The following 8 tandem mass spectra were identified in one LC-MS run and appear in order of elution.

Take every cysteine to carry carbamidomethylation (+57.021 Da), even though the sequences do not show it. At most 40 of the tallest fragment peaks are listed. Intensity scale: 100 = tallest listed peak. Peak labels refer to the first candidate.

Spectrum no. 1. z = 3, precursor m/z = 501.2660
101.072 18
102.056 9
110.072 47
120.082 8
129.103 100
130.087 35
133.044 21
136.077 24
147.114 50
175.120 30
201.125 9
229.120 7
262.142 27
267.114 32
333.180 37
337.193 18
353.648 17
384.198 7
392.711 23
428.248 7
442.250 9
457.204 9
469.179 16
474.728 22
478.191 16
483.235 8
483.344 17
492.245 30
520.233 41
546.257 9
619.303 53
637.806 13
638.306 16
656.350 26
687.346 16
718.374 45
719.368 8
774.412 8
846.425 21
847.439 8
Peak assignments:
175.120 → y1 +R
520.233 → y4 +ANC
619.303 → y5 +V
718.374 → y6 +V
846.425 → y7 +Q
492.245 → y8++ +H
637.806 → y10++ +YQ
687.346 → y11++ +V
656.350 → b5
392.711 → b6++ +Q
442.250 → b7++ +V
384.198 → b6-NH3++
101.072 → immonium Q
110.072 → immonium H
133.044 → immonium C(cam)
136.077 → immonium Y
638.306 → y10++ isotope
Candidate peptides:
1) KVYQHQVVANCR (prob. 0.99)
Taxon: Homo sapiens
Order taken from the database: Y3-Q4, A9-C11

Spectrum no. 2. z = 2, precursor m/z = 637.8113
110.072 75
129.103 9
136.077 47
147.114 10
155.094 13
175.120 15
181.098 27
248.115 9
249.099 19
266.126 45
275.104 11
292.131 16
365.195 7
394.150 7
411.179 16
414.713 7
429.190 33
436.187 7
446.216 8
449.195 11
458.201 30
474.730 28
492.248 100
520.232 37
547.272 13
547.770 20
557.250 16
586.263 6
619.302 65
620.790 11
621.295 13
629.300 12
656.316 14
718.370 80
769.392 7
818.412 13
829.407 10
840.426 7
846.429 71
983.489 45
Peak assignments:
175.120 → y1 +R
449.195 → y3 +NC
520.232 → y4 +A
619.302 → y5 +V
718.370 → y6 +V
846.429 → y7 +Q
983.489 → y8 +H
492.248 → y8++
292.131 → b2 +YQ
429.190 → b3 +H
557.250 → b4 +Q
656.316 → b5 +V
829.407 → y7-NH3
547.770 → y9-NH3++
275.104 → b2-NH3
411.179 → b3-H2O
629.300 → parent-NH3++
266.126 → internal QH
365.195 → internal HQV
110.072 → immonium H
136.077 → immonium Y
Candidate peptides:
1) YQHQVVANCR (prob. 0.99)
Taxon: Homo sapiens
Order taken from the database: Y1-Q2, N8-C9

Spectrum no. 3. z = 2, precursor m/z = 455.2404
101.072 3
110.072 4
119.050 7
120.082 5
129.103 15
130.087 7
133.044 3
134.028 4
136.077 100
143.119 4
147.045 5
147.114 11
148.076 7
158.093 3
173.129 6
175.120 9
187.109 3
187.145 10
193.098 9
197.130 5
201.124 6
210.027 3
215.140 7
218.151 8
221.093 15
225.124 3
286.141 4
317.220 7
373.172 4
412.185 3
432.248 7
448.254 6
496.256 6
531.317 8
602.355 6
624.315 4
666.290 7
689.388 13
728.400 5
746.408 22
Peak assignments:
147.114 → y1 +K
218.151 → y2 +A
317.220 → y3 +V
432.248 → y4 +N(deam)
531.317 → y5 +V
602.355 → y6 +A
689.388 → y7 +S
746.408 → y8 +G
221.093 → b2 +YG
129.103 → y1-H2O
130.087 → y1-NH3
201.124 → y2-NH3
728.400 → y8-H2O
193.098 → a2
286.141 → internal AVN(deam)
373.172 → internal SAVN(deam)
136.077 → immonium Y
Candidate peptides:
1) YGSAVN(deam)VAK (prob. 0.99)
Order taken from the database: none

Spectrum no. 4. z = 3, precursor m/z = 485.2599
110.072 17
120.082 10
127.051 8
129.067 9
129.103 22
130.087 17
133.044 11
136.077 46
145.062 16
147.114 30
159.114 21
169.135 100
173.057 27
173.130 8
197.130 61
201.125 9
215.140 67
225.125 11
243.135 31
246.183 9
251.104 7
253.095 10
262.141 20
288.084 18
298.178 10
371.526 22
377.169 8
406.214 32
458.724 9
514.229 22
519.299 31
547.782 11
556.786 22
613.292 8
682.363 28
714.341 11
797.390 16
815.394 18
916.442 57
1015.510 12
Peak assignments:
147.114 → y1 +K
262.141 → y2 +D
377.169 → y3 +D
514.229 → y4 +H
613.292 → y5 +V
714.341 → y6 +T
815.394 → y7 +T
916.442 → y8 +T
458.724 → y8++
1015.510 → y9 +V
556.786 → y10++ +P
371.526 → y10+++
243.135 → b2 +EI
129.103 → y1-H2O
130.087 → y1-NH3
797.390 → y7-H2O
547.782 → y10-H2O++
225.125 → b2-H2O
215.140 → a2
169.135 → internal VP-CO
173.130 → internal VT-CO
197.130 → internal VP
201.125 → internal VT
253.095 → internal HD
298.178 → internal PVT
110.072 → immonium H
Candidate peptides:
1) EIVPVTTTVHDDK (prob. 0.99)
Taxon: Homo sapiens
Order taken from the database: E1-I2

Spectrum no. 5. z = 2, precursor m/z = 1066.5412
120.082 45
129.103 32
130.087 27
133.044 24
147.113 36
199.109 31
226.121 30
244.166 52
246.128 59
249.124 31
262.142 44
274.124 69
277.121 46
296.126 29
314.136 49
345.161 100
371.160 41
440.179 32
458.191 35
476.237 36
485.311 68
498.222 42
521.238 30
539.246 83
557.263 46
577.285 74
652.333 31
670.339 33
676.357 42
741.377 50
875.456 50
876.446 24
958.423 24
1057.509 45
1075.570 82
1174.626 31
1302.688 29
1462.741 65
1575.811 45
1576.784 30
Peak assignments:
147.113 → y1 +K
262.142 → y2 +D
476.237 → y4 +DV
577.285 → y5 +T
676.357 → y6 +V
875.456 → y8 +AQ
1075.570 → y10 +SL
1174.626 → y11 +V
1302.688 → y12 +Q
1462.741 → y13 +C
1575.811 → y14 +I
199.109 → b2 +PT
314.136 → b3 +D
371.160 → b4 +G
458.191 → b5 +S
557.263 → b6 +V
670.339 → b7 +I
958.423 → b9 +CQ
1057.509 → b10 +V
129.103 → y1-H2O
130.087 → y1-NH3
296.126 → b3-H2O
440.179 → b5-H2O
539.246 → b6-H2O
652.333 → b7-H2O
246.128 → internal IC-CO
274.124 → internal IC
133.044 → immonium C(cam)
Candidate peptides:
1) PTDGSVICQVSLAQVTDVDK (prob. 0.99)
Taxon: Homo sapiens
Order taken from the database: P1-T2, S11-L12, A13-Q14, D17-V18

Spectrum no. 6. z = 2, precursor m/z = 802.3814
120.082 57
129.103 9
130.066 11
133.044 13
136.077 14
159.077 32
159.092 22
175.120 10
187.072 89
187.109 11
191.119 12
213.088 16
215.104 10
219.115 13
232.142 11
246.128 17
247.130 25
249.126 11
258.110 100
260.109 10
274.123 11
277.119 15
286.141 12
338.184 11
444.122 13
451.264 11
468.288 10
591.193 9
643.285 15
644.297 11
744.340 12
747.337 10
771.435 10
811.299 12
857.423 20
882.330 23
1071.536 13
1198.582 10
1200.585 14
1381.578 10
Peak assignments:
247.130 → y2 +LD
643.285 → y5 +HVC
744.340 → y6 +T
857.423 → y7 +L
187.072 → b2 +DA
258.110 → b3 +A
747.337 → b7
159.077 → a2
187.109 → internal N(deam)V-CO
191.119 → internal AF-CO
215.104 → internal N(deam)V
219.115 → internal AF
246.128 → internal CL-CO
260.109 → internal VC
274.123 → internal CL
338.184 → internal THV
120.082 → immonium F
133.044 → immonium C(cam)
Candidate peptides:
1) DAAFQN(deam)VLTHVCLD (prob. 0.85)
2) DAAFQ(deam)NVLTHVCLD (prob. 0.05)
Taxon: Homo sapiens
Order taken from the database: D1-A2, F4-V7, H10-C12, L13-D14

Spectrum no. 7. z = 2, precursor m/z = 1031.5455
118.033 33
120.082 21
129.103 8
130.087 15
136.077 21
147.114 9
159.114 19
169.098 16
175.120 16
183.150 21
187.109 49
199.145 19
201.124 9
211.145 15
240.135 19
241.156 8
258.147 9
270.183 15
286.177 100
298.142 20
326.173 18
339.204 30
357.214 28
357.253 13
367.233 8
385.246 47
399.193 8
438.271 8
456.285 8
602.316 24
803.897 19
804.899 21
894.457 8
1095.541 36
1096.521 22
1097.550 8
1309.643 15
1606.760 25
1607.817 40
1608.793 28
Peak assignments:
175.120 → y1 +R
894.457 → y7
1095.541 → y9 +SN
803.897 → y14++
187.109 → b2 +SV
286.177 → b3 +V
385.246 → b4 +V
456.285 → b5 +A
169.098 → b2-H2O
367.233 → b4-H2O
438.271 → b5-H2O
159.114 → a2
357.253 → a4
199.145 → internal VV
201.124 → internal LS
240.135 → internal APA
270.183 → internal VVA
298.142 → internal PAQ(deam)
339.204 → internal VAPA
120.082 → immonium F
Candidate peptides:
1) SVVVAPAQ(deam)TLSNAEFQMLR (prob. 0.85)
2) none of these (prob. 0.15)
Taxon: Homo sapiens
Order taken from the database: S1-V2, P6-L10, S11-N12, A13-L18

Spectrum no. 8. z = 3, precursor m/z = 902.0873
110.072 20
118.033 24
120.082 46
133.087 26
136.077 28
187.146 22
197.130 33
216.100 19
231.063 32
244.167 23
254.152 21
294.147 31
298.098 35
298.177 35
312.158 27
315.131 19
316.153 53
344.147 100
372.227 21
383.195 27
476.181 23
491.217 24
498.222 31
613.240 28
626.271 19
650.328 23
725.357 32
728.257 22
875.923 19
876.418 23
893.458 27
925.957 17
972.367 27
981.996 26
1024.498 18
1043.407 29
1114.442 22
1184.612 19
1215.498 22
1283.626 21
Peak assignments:
316.153 → y3 +PEA
476.181 → y4 +C
613.240 → y5 +H
972.367 → y8 +CAQ
1043.407 → y9 +A
1114.442 → y10 +A
1215.498 → y11 +T
231.063 → b2 +DD
344.147 → b3 +L
491.217 → b4 +F
110.072 → immonium H
120.082 → immonium F
Candidate peptides:
1) DDLFNTNATIVATLTAACAQHCPEA (prob. 0.90)
Taxon: Homo sapiens
Order taken from the database: N5-L14, C18-Q20, P23-A25

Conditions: Source species: Homo sapiens. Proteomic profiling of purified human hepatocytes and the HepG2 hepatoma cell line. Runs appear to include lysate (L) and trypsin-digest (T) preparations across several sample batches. The technique used to fragment the peptides was HCD.